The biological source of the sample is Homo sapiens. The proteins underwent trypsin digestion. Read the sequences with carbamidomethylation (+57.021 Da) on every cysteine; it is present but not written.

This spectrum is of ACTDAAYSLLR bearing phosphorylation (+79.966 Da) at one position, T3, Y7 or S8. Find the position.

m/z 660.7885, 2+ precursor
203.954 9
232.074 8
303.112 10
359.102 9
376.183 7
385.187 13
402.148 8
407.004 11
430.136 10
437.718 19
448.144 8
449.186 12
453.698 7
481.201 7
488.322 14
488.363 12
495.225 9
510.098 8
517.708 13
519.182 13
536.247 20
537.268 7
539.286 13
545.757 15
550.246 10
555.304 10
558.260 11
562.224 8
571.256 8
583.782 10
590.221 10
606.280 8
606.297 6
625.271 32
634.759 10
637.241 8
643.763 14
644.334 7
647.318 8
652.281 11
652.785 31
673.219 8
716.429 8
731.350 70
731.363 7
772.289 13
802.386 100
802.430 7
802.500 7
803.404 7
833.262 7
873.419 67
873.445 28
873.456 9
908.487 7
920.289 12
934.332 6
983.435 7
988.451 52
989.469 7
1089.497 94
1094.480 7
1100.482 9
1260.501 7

Modified at Y7: ACTDAAY(ph)SLLR. Evidence: y4 at 488.322 and b7 at 833.262. Fits Y7. Does not fit S8. Ion(s) y5 at 731.350, y6 at 802.386 and y7 at 873.419: match for Y7, no match for T3.

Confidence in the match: 99%
Interpreted peaks: 232.074 b2; 430.136 b4-H2O; 448.144 b4; 488.322 y4; 519.182 b5; 536.247 y9-H2O^2; 590.221 b6; 625.271 y10^2; 652.281 parent-NH3^2; 731.350 y5; 802.386 y6; 833.262 b7; 873.419 y7; 920.289 b8; 988.451 y8; 1089.497 y9